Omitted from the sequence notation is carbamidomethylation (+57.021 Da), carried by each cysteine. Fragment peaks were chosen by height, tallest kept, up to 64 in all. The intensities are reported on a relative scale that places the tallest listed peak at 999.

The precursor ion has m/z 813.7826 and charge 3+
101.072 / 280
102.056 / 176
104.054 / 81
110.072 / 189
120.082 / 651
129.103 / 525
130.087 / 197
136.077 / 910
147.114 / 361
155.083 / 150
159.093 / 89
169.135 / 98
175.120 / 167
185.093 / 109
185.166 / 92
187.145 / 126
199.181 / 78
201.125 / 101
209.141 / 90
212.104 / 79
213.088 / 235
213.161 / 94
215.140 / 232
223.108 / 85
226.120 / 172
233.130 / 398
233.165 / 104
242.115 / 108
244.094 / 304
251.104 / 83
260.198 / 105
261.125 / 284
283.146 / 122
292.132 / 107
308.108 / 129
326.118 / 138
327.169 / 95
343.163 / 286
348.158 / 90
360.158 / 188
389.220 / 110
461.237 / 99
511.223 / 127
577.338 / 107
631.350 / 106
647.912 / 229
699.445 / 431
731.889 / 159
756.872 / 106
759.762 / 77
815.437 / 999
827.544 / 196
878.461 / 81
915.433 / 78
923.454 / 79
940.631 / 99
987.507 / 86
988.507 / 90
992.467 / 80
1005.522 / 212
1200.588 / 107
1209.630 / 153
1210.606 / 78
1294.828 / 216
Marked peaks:
imm. Y 136.077
y1-H2O 129.103
y6 699.445
a2 233.130
y1 147.114
internal TPGS 343.163
b2 261.125
imm. Q 101.072
y12²⁺ 647.912
y12 1294.828
y1-NH3 130.087
y7 827.544
imm. E 102.056
b4 511.223
y3²⁺ 187.145
internal PGS 242.115
y2 260.198
y8 940.631
internal PQT 327.169
internal PYS 348.158
b7 915.433
Candidates:
  YPYSYQLETPGSLIKPQTLIK | confident, 99%
Formula: C115H179N25O33; Monoisotopic mass: 2438.3097 Da; Observed mass: 2438.326 Da; Order not fixed by the main ion series: Y1-P2, Y3-S4, Y5-L7, E8-T9, P10-L13, P16-T18

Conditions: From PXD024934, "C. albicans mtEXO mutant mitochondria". Sample organism: Candida albicans. Experimental condition: material: isolated mitochondria; extract: FASP trypsin digest. The proteins were cleaved with trypsin. Setup: LTQ Orbitrap Elite, HCD.